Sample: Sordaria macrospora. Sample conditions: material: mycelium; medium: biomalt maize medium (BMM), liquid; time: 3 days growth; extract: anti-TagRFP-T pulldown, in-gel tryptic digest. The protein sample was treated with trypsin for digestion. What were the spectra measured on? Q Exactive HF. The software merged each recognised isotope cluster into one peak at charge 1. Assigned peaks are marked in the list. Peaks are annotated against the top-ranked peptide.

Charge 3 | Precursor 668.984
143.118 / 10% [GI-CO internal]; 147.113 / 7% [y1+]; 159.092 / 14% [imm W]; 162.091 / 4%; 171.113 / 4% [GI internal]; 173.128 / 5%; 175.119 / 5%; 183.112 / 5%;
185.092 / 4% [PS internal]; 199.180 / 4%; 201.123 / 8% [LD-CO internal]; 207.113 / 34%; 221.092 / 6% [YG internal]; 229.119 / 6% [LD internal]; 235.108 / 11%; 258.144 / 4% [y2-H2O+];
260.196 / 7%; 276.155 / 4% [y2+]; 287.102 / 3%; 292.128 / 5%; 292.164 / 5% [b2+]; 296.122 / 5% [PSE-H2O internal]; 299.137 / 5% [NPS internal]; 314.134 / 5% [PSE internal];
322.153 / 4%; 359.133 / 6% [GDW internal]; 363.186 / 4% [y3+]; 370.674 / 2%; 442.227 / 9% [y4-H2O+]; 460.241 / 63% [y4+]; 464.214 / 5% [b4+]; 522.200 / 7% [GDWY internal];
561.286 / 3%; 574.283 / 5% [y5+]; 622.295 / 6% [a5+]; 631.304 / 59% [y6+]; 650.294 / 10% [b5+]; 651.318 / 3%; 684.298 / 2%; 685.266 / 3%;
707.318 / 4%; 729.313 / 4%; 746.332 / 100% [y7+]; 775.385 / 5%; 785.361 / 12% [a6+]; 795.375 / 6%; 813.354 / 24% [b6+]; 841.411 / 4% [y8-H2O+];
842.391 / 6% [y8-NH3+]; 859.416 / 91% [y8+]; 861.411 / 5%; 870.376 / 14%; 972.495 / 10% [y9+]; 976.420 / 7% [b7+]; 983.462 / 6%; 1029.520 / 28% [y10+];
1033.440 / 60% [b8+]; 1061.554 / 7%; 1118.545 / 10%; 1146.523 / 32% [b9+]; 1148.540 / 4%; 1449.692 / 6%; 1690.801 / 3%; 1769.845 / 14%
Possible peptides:
  YKGDWYYGILDGNPSEK 0.99
Modifications: none
Elemental formula: C93H129N21O29
Calculated monoisotopic mass: 2003.9265 Da
Bonds covered: 14 of 16
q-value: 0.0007
Protein match: MARVEL domain-containing protein (SMACR_07171, A0A8S8ZM07)
Location: 120-136
Organism: Sordaria macrospora
Stretches of unproven order: Y1-K2, G3-D4